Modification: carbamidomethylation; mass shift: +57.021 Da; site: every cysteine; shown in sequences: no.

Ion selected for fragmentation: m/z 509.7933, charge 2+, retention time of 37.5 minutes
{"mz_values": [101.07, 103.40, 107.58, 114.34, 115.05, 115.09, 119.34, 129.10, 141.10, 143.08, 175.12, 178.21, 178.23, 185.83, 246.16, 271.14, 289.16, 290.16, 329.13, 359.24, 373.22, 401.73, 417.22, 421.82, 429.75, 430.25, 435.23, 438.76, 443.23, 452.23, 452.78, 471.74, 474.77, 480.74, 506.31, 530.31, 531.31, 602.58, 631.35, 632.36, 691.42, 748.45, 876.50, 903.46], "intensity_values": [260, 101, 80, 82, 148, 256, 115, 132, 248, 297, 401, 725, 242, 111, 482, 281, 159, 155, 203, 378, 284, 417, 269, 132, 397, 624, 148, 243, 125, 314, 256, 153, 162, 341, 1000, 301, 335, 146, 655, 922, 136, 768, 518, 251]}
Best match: AAQK(+114.04)FLAR
Confidence: 99%
Alternative assignments: nothing close
PTMs: a diglycine remnant of ubiquitin on K4 | Chemical formula: C45H75N15O12 | Calculated monoisotopic mass: 1017.5720 Da | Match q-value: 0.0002 | From protein: BRI3-binding protein (BRI3BP, Q8WY22) | Residues: 68-75 | Protein's organism: Homo sapiens
Matched peaks:
mz,ion
175.12,y1
246.16,y2
359.24,y3
506.31,y4
748.45,y5
876.50,y6
438.76,y6^2
143.08,b2
271.14,b3
115.09,a2
631.35,QK(+114.04)FL internal
101.07,Q immonium

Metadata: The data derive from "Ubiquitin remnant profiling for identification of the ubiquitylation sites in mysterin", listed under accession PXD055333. Sample from Homo sapiens. Conditions of this sample: strain: HEK293T; material: cells; genotype: mysterin RING finger and ATPase mutant (H4014N/K2426A/K2775A) overexpression; extract: K-ε-GG ubiquitin remnant peptide enrichment. The sample was digested using trypsin. Run on Orbitrap Fusion Lumos, fragmented with HCD.